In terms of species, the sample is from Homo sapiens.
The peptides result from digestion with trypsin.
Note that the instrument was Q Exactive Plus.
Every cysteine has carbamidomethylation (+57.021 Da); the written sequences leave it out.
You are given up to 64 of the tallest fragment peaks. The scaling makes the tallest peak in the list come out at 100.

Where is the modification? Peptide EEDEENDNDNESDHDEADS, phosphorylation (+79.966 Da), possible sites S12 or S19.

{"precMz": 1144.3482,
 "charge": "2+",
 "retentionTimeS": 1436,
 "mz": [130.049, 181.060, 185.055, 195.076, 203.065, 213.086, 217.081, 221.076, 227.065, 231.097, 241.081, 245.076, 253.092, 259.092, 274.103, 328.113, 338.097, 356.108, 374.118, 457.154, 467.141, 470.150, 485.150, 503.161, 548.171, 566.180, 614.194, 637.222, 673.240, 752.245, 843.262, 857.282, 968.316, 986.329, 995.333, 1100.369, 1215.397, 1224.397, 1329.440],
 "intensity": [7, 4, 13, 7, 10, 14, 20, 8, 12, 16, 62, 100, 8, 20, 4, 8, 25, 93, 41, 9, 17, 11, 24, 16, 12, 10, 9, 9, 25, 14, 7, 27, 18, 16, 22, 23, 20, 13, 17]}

Modification site S12, peptide EEDEENDNDNES[Phospho]DHDEADS. The signal assigned to y2 at 221.076 and y6 at 673.240 is compatible with S12 and not with S19.

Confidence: high, 95%
Fragment ions: 203.065 is y2-H2O | 217.081 is int(ED-CO) | 221.076 is y2 | 227.065 is int(ED-H2O) | 231.097 is a2 | 241.081 is b2-H2O | 245.076 is int(ED) | 253.092 is int(DH) | 259.092 is b2 | 274.103 is y3-H2O | 356.108 is b3-H2O | 374.118 is b3 | 485.150 is b4-H2O | 503.161 is b4 | 614.194 is b5-H2O | 673.240 is y6 | 843.262 is b7-H2O | 857.282 is y8-H3PO4 | 986.329 is y9-H3PO4 | 1100.369 is y10-H3PO4 | 1215.397 is y11-H3PO4 | 1329.440 is y12-H3PO4